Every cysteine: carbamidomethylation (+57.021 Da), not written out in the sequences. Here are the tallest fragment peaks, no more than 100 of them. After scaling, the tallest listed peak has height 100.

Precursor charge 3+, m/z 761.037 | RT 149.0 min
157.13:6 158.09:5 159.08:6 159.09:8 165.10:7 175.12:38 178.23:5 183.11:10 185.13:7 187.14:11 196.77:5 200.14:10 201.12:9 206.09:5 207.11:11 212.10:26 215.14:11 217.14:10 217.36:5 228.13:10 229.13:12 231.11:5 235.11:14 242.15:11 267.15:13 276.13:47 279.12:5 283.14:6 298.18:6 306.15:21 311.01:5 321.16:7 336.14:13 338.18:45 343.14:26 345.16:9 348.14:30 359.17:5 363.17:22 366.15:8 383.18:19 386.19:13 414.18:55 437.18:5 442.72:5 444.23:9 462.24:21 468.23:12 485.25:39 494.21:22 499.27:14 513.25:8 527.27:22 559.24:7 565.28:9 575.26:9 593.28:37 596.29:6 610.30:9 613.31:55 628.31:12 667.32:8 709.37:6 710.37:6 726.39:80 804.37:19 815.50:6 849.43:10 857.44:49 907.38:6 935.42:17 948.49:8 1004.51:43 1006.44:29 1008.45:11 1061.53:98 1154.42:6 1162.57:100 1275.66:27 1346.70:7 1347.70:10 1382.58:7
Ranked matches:
1. MSFQVPGGMAITGFMLQFYR [99%]
Chemical formula: C105H157N25O26S3
Intensity explained: 79%
Protein match: Sidoreflexin (sfxn2, A0A8C4INY6)
Location: 90-109
Neutral mass: 2280.089 Da
Annotated peaks:
m/z 157.13: int(AI-CO)
m/z 158.09: y1-NH3
m/z 159.08: int(TG)
m/z 175.12: y1
m/z 185.13: int(AI)
m/z 187.14: int(IT-CO)
m/z 200.14: int(QV-CO)
m/z 207.11: int(SF-CO)
m/z 212.10: int(PGG)
m/z 215.14: int(IT)
m/z 228.13: int(QV)
m/z 235.11: int(SF)
m/z 242.15: int(LQ)
m/z 276.13: int(FQ)
m/z 279.12: int(FM)
m/z 306.15: int(TGF)
m/z 321.16: y2-NH3
m/z 336.14: int(GFM)
m/z 338.18: y2
m/z 343.14: int(PGGM)
m/z 345.16: int(SFQ-H2O)
m/z 348.14: b3-H2O
m/z 363.17: int(SFQ)
m/z 366.15: b3
m/z 414.18: int(PGGMA)
m/z 437.18: int(TGFM)
m/z 462.24: int(SFQV)
m/z 468.23: y3-NH3
m/z 485.25: y3
m/z 494.21: b4
m/z 527.27: int(PGGMAI)
m/z 565.28: a5
m/z 575.26: b5-H2O
m/z 593.28: b5
m/z 596.29: y4-NH3
m/z 613.31: y4
m/z 709.37: y5-NH3
m/z 726.39: y5
m/z 804.37: b8
m/z 857.44: y6
m/z 935.42: b9
m/z 1004.51: y7
m/z 1061.53: y8
m/z 1162.57: y9
m/z 1275.66: y10
m/z 1346.70: y11
m/z 1347.70: y11 isotope

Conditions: The biological source of the sample is Dicentrarchus labrax. Conditions of this sample: material: liver; time: 85 days of feeding. The digesting enzyme was trypsin. Spectra from Q Exactive.